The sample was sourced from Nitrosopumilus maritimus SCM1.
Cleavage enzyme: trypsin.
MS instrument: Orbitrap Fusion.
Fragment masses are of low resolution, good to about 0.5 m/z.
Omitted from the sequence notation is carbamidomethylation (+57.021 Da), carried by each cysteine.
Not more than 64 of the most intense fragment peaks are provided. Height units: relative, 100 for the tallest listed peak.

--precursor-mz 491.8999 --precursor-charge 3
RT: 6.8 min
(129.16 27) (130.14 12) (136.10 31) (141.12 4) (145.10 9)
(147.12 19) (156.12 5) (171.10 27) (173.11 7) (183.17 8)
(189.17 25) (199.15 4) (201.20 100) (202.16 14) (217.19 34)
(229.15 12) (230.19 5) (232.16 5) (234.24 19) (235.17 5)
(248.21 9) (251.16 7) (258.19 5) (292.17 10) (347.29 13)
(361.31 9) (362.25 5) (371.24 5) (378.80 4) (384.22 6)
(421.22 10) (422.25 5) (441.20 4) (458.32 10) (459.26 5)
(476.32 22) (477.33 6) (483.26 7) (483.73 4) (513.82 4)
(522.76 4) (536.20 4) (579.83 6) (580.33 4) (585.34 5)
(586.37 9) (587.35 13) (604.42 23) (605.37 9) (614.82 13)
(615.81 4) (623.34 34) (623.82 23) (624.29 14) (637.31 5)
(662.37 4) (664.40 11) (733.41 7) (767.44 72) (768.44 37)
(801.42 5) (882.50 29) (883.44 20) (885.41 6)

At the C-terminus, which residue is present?
Lysine, written K.

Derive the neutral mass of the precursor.
From (m/z − 1.00728) × 3 we get 1472.678 Da.

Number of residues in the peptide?
13 residues in total.

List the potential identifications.
DLSNENHSTDLTK
Probability: 99%

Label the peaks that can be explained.
129.16	y1-H2O
147.12	y1
201.20	a2
229.15	b2
248.21	y2
361.31	y3
458.32	y8++ or y4-H2O
476.32	y4
477.33	y4 iso1
522.76	y9++
579.83	y10++
623.34	y11++
664.40	y6 or b12++
801.42	y7

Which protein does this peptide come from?
Aminoglycoside N3'-acetyltransferase (Nmar_0144, A9A1S3), residues 200 to 212.

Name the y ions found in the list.
y1, y2, y3, y4, y7, y9, y10 and y11.

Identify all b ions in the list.
b2.

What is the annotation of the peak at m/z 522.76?
Ion y9++ is the peak at m/z 522.76: the last 9 residues (ENHSTDLTK), charge 2+.